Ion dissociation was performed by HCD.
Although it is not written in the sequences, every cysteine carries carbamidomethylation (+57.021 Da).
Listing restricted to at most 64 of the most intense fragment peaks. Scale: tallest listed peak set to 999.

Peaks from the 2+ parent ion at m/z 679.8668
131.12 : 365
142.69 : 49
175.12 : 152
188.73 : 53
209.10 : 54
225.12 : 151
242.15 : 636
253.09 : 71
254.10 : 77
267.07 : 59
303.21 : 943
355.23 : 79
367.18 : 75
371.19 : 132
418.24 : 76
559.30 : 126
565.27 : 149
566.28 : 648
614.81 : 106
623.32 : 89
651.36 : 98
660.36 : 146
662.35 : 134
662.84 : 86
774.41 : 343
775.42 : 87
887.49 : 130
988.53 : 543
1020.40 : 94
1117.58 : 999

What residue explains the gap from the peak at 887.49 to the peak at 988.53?
For a gap of 101.04, the match is threonine (T), with residue mass 101.05.

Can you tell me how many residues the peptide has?
A total of 11 residues.

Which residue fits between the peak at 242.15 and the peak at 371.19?
The match is glutamate (E): gap 129.04, residue mass 129.04.

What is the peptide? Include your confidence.
LQETLNELDKR (99%)

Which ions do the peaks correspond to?
175.12	y1
225.12	b2-17
242.15	b2
303.21	y2
371.19	b3
418.24	y3
559.30	y9(2+)
614.81	y10-17(2+)
623.32	y10(2+)
660.36	y5
774.41	y6
887.49	y7
988.53	y8
1117.58	y9

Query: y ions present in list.
y1, y2, y3, y5, y6, y7, y8, y9 and y10.

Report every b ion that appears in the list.
b2 and b3.